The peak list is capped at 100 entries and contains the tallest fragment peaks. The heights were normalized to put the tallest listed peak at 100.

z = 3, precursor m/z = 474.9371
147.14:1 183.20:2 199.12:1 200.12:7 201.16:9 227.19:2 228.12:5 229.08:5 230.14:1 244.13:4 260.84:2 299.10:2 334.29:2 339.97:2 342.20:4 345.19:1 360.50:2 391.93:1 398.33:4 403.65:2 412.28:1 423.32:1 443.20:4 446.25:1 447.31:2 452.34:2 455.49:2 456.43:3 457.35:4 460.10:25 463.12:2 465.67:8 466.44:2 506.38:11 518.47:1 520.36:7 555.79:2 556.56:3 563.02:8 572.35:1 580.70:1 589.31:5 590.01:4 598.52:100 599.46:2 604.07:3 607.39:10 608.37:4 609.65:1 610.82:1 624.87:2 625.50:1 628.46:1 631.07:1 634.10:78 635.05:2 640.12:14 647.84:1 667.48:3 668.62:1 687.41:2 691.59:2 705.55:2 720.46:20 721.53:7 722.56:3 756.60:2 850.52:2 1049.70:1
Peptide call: [Carbamidomethyl]-VAALTDKFPLYK (highly likely, 85%); alternatively another sequence or form (less likely, 15%)
PTMs: carbamidomethylation on the N-terminus; Calculated mass: 1421.7919 Da; Error: -1.7 ppm; Intensity explained: 54%; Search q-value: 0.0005; Protein match: Serine hydroxymethyltransferase (glyA, P39148); Location: 400-411; Precursor neutral mass: 1421.789 Da; Residues whose order the peaks leave open: T5-D6, P9-K12
Fragment ions: [(200.12, "a2"), (228.12, "b2"), (334.29, "y5²⁺"), (398.33, "y6²⁺"), (452.34, "b8²⁺"), (506.38, "y8²⁺"), (520.36, "y4"), (563.02, "y9²⁺"), (598.52, "y10²⁺"), (634.10, "y11²⁺"), (667.48, "y5"), (668.62, "y5+i"), (756.60, "b7")]

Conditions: The sample was prepared from Bacillus subtilis subsp. subtilis str. 168. Experimental condition: strain: 168 trp+; material: cells; extract: trypsin digest; method: LTQ Orbitrap Elite, CID. Digest: trypsin. Fragmentation was carried out by CID. Low-resolution MS/MS; allow 0.5 m/z on fragment masses.